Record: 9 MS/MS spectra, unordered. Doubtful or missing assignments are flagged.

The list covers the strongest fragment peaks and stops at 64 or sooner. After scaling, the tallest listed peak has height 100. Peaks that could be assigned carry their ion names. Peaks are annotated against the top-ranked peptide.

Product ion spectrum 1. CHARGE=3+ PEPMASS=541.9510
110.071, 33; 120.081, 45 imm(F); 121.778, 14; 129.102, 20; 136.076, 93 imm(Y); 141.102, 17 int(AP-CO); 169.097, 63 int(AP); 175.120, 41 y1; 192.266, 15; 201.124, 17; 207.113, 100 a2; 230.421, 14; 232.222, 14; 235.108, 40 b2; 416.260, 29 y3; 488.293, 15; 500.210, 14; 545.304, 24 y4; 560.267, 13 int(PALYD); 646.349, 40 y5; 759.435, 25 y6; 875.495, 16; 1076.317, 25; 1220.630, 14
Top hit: SFAPALYDLTELQR
How sure: high
Modifications: none; Share of listed intensity explained: 72%

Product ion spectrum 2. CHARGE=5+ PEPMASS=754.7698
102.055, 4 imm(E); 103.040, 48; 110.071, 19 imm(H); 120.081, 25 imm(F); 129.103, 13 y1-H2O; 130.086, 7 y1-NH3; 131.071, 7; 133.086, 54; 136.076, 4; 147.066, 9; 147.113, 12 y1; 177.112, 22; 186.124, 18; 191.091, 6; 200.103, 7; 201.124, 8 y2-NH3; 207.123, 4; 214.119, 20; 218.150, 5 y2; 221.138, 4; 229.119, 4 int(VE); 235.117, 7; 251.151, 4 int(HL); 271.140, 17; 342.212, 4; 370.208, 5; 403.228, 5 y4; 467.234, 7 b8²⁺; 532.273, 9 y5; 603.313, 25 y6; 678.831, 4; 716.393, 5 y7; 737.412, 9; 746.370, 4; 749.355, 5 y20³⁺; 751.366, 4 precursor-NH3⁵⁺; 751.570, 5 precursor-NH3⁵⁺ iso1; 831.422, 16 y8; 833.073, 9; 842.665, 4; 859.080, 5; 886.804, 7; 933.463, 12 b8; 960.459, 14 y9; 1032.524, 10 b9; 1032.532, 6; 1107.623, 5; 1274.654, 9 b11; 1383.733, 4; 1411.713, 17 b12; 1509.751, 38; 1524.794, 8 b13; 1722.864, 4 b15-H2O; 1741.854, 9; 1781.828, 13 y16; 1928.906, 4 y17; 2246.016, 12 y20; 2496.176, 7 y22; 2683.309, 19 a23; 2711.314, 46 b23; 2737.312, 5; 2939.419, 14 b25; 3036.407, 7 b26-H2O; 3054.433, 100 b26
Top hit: FNRPGFVDVLEHLSETFANDREHVEDIAENAAK
How sure: very high
Modifications: none; Share of listed intensity explained: 58%

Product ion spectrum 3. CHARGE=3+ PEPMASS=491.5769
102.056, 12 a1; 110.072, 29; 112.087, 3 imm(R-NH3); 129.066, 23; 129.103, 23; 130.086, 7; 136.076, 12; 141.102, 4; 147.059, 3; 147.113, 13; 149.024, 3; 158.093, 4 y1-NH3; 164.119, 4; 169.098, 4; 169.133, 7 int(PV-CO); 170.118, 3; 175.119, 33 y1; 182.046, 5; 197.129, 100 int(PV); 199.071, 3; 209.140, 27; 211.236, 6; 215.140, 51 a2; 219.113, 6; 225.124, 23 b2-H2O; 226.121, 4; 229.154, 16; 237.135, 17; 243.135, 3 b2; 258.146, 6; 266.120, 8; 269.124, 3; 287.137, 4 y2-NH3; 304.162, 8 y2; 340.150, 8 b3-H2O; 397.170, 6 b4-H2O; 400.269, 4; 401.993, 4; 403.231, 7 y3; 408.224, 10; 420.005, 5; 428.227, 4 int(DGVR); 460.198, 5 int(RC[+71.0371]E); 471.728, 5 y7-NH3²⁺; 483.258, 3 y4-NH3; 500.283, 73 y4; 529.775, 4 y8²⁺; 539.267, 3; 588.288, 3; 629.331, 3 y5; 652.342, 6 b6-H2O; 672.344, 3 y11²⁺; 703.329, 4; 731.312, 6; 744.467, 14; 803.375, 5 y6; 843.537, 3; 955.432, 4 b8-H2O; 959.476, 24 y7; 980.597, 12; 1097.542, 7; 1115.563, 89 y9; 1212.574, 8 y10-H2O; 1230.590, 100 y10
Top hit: EIDGVRC[+71.0371]EPVER
How sure: high

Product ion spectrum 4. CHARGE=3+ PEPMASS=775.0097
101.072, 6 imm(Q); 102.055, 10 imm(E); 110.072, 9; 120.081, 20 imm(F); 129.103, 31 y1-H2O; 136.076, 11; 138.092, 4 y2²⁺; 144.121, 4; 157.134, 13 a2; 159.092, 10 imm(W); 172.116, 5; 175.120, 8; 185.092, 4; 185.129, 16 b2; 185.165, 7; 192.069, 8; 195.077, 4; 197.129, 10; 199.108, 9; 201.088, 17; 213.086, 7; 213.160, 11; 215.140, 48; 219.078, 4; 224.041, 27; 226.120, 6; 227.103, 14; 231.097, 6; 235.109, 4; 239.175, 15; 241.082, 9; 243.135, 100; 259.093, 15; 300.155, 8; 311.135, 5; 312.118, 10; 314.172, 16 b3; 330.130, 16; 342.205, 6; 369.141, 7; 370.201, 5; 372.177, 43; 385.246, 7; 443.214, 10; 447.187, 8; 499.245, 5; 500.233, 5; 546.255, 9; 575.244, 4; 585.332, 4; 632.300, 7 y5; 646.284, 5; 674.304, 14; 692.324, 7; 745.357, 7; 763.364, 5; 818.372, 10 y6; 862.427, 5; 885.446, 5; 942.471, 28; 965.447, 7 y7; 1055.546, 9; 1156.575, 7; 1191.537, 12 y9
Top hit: IAELDEQM[Oxidation]ADPEFWNDQQK
How sure: high
Modifications: oxidation on M8; Share of listed intensity explained: 21%

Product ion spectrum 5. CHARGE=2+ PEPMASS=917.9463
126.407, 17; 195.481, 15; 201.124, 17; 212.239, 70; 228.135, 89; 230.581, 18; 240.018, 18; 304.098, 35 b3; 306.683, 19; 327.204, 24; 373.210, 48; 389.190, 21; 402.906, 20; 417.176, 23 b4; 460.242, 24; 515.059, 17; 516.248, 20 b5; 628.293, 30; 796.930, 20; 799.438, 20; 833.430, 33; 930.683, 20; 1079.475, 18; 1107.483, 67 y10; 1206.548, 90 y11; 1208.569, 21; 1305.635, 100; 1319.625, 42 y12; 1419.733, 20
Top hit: GMDIVIVTTANTDEEAR
How sure: high
Modifications: none; Share of listed intensity explained: 28%

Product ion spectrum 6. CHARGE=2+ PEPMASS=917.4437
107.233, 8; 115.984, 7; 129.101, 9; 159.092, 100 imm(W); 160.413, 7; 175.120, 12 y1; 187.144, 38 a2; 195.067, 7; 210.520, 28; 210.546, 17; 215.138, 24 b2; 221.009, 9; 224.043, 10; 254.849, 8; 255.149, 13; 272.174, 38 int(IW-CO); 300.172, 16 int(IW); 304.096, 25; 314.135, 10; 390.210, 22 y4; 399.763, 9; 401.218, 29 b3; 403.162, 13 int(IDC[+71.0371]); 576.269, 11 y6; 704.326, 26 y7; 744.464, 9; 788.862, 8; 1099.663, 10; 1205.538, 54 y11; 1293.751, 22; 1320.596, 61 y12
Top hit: TIWIDC[+71.0371]DVIQADGGTR
How sure: high

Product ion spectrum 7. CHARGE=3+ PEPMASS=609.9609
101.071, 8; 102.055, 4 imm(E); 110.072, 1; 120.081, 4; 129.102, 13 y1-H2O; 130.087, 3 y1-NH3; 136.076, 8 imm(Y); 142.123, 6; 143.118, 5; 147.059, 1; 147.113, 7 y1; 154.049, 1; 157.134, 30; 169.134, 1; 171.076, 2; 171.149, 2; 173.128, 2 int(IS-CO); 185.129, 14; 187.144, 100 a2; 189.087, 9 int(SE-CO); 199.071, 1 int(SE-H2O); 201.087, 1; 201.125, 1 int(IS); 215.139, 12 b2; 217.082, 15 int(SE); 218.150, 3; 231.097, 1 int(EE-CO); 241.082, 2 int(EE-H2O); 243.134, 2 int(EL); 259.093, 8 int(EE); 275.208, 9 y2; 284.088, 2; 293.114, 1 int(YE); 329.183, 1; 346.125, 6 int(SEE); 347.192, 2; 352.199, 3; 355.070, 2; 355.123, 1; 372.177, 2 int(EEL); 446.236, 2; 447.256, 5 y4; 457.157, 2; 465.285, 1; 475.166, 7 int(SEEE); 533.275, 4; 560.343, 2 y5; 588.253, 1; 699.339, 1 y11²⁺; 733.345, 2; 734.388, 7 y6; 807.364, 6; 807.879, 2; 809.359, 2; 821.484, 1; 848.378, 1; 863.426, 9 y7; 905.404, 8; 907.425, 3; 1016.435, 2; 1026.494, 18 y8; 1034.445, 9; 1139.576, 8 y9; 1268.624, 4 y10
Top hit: TISEEELYEC[+71.0371]LGDKK
How sure: high

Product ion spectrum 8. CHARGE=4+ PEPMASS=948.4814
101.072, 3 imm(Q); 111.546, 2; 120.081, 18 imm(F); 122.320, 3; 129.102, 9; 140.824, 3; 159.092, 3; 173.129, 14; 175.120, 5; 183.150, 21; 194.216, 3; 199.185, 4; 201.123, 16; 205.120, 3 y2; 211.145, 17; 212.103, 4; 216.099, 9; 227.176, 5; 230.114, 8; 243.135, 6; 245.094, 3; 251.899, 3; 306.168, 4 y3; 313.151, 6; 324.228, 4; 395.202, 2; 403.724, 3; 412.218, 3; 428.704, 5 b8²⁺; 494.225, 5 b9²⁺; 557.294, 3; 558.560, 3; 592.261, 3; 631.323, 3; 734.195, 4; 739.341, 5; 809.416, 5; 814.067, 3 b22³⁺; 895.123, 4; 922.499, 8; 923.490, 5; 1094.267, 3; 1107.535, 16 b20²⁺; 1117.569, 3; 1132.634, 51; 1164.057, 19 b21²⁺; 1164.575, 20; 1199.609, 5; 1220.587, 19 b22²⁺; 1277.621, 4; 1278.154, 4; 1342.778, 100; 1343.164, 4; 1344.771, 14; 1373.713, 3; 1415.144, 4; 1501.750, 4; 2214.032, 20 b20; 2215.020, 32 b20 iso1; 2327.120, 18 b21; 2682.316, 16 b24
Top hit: RGFGTHAEMLQGETLDRNAEILLEFLNTQTVTVS
How sure: low

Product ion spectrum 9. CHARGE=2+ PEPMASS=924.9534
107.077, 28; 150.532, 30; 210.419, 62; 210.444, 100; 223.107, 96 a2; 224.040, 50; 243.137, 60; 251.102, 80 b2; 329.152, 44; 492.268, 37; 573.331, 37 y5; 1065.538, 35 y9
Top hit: SYLEYQYESLLQGQK
How sure: low

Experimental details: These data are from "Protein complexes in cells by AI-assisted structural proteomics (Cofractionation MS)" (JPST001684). The sample analysed here came from Bacillus subtilis subsp. subtilis str. 168. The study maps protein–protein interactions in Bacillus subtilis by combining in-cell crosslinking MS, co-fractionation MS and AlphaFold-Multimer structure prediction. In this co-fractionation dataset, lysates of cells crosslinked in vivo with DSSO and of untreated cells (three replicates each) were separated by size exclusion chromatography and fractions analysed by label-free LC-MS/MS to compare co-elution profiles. The digesting enzyme was trypsin. Note that the instrument was Q Exactive.